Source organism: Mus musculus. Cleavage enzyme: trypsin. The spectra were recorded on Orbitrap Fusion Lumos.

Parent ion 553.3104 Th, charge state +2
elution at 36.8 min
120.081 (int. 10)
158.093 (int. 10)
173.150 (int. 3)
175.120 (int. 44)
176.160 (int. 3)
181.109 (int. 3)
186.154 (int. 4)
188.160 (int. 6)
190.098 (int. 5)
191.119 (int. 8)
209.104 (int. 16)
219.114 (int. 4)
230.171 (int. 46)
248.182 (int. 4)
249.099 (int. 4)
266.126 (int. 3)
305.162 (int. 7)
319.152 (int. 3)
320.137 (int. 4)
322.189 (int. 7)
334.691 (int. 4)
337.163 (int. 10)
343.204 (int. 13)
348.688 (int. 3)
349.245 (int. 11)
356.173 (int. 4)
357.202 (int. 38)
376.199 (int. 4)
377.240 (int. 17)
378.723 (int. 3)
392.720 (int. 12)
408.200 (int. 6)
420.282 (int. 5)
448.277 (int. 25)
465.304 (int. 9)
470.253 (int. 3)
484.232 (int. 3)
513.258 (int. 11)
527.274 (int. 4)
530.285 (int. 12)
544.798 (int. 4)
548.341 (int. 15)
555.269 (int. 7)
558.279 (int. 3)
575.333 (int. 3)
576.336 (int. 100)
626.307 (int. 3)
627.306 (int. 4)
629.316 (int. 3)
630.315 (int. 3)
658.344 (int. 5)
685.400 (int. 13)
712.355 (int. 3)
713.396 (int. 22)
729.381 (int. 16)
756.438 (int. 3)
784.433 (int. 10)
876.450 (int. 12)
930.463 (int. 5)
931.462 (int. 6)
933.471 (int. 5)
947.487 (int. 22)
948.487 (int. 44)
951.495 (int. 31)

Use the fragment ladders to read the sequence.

Precursor m/z 553.3104, charge 2+, neutral mass 1104.606 Da.

y series from the C-terminal end, starting value H2O + H+ (19.018):
y1 175.120: +156.102 = R
y2 322.189: +147.069 = F
y4 530.285: +208.096 = a mass that would fit A + H
y5 658.344: +128.059 = Q
y6 729.381: +71.037 = A
The gap from the last y ion to the whole peptide (MH+) is 376.23, which corresponds to F with the terminal +229.16

For the b series, read from the N-terminus and start from a proton (1.007):
b1 377.240: +376.233 = F with the terminal +229.16
b2 448.277: +71.037 = A
b3 576.336: +128.059 = Q
b4 713.396: +137.060 = H
b5 784.433: +71.037 = A
The whole peptide (MH+ - H2O) lies 303.17 above the last b ion, matching a mass that would fit F + R

[TMT6plex]-FAQHAFR matches; calculated mass 1104.603 Da.

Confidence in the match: near certain, 99%
Annotated peaks: imm F (120.08), y(1)-NH3 (158.09), y(1) (175.12), internal HA-CO (181.11), internal AF-CO (191.12), internal HA (209.10), internal AF (219.11), tag ion (230.17), internal QH (266.13), y(2)-NH3 (305.16), y(2) (322.19), internal AQH (337.16), b(4)-NH3^2+ (348.69), a(1) (349.25), internal HAF (356.17), b(4)^2+ (357.20), y(3)-NH3 (376.20), b(1) (377.24), b(5)^2+ (392.72), internal AQHA (408.20), a(2) (420.28), b(2) (448.28), internal QHAF (484.23), y(4)-NH3 (513.26), y(4) (530.29), p-NH3^2+ (544.80), a(3) (548.34), b(3) (576.34), y(5) (658.34), a(4) (685.40), y(6)-NH3 (712.36), b(4) (713.40), y(6) (729.38), a(5) (756.44), b(5) (784.43)